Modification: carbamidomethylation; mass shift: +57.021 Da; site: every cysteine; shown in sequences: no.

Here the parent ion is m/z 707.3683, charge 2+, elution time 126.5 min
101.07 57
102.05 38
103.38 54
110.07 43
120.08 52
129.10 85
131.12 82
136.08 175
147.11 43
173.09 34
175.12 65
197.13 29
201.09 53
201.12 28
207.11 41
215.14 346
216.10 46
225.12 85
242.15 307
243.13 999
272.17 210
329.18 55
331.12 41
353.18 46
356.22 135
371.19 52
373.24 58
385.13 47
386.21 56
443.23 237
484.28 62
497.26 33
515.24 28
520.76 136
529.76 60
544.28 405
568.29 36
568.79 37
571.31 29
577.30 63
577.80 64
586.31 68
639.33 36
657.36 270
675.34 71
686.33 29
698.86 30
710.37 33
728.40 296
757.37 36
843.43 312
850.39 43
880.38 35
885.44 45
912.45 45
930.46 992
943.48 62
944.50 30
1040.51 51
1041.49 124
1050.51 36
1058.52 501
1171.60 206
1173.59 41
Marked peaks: y1 +R (175.12), y2 +P (272.17), y3 +N (386.21), y4 +G (443.23), y5 +T (544.28), y6 +L (657.36), y7 +A (728.40), y8 +D (843.43), y9 +S (930.46), y10 +Q (1058.52), y10++ (529.76), y11 +I (1171.60), y11++ (586.31), b2 +LE (243.13), b3 +I (356.22), b4 +Q (484.28), b5 +S (571.31), b6 +D (686.33), b7 +A (757.37), y9-H2O (912.45), y10-H2O (1040.51), y10-NH3 (1041.49), y10-H2O++ (520.76), y11-H2O++ (577.30), y11-NH3++ (577.80), b2-H2O (225.12), a2 (215.14), int QS (216.10), int IQ (242.15), int IQS (329.18), int QSD (331.12), int EIQ-H2O (353.18), int EIQ (371.19), imm Q (101.07), imm E (102.05)
Rank 1: LEIQSDALTGNPR
How sure: very high
Alternatives: none
PTMs: none
Molecular formula: C59H100N18O22
Theoretical neutral mass: 1412.7260 Da
Matched intensity: 82%
Bonds covered: 11 of 12
Precursor neutral mass: 1412.722 Da

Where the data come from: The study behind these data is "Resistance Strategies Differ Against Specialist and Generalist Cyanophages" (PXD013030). Conditions of this sample: organism: Synechococcus; treatment: cyanophage infection. The proteins had been digested by trypsin. Which instrument and fragmentation? Q Exactive and HCD.